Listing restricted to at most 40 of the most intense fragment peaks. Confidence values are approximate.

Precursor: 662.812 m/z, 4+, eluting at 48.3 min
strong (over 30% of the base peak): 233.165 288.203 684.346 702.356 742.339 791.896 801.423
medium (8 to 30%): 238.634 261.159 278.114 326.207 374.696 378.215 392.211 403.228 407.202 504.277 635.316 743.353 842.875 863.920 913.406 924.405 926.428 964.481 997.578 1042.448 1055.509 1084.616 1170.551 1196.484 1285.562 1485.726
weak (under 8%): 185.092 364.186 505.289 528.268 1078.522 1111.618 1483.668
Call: YRSPPTVYNSPTDKEDYMTDLR, probability 0.99
Mods: none
Theoretical neutral mass: 2647.2224 Da
Bond coverage: 14 of 21
What each peak is: {"int(SP)": 185.092, "int(YN)": 278.114, "y2": 288.203, "int(TVY)": 364.186, "b7-H2O++": 392.211, "y3": 403.228, "b3": 407.202, "y4": 504.277, "y5": 635.316, "b6-H2O": 684.346, "b6": 702.356, "y12++": 742.339, "b7": 801.423, "y14++": 842.875, "y7": 913.406, "y15++": 924.405, "b8": 964.481, "y8": 1042.448, "b9": 1078.522, "y9": 1170.551, "y10": 1285.562, "y12": 1483.668}

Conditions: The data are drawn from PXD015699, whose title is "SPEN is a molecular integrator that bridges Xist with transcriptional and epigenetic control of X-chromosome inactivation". The sample material stems from Mus musculus. Sample details: material: nuclear extract; extract: GFP-trap immunoprecipitate. Digested with trypsin. The spectra come from Q Exactive HF-X, and fragmentation was by HCD.